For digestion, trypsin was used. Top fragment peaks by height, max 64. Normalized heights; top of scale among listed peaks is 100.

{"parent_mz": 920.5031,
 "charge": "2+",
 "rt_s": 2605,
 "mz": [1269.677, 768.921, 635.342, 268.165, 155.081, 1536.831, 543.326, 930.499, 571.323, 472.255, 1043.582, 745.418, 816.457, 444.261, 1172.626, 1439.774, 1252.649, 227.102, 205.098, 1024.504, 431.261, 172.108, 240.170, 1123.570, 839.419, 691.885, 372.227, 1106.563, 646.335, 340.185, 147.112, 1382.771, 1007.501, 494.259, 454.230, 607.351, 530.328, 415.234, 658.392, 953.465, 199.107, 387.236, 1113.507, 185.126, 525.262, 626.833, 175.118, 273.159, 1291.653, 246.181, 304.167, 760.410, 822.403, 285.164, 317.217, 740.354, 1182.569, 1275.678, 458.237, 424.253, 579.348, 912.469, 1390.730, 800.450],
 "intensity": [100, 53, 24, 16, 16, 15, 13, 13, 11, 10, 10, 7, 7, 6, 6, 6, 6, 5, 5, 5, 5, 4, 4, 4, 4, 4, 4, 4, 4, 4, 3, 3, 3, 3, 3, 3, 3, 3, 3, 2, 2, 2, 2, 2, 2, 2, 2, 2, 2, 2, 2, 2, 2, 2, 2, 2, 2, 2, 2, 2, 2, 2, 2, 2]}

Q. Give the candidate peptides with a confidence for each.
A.
* FGVPGLPELNASQVNAVK - 0.99

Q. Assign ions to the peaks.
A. 147.112 -> y1 | 246.181 -> y2 | 317.217 -> y3 | 431.261 -> y4 | 530.328 -> y5 | 658.392 -> y6 | 745.418 -> y7 | 816.457 -> y8 | 930.499 -> y9 | 1043.582 -> y10 | 1172.626 -> y11 | 1269.677 -> y12 | 635.342 -> y12(2+) | 1382.771 -> y13 | 691.885 -> y13(2+) | 1439.774 -> y14 | 1536.831 -> y15 | 768.921 -> y15(2+) | 205.098 -> b2 | 304.167 -> b3 | 458.237 -> b5 | 571.323 -> b6 | 1252.649 -> y12-NH3 | 626.833 -> y12-NH3(2+) | 760.410 -> y15-NH3(2+) | 543.326 -> a6 | 155.081 -> int(PG) | 199.107 -> int(PE-CO) | 227.102 -> int(PE) | 268.165 -> int(PGL) | 340.185 -> int(LPE) | 454.230 -> int(PELN) | 494.259 -> int(PGLPE) | 525.262 -> int(PELNA)

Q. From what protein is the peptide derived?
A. Regulator of nonsense transcripts 1 homolog (UPF1, Q9FJR0), residues 481 to 498.

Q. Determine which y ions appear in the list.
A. y1, y2, y3, y4, y5, y6, y7, y8, y9, y10, y11, y12, y13, y14 and y15.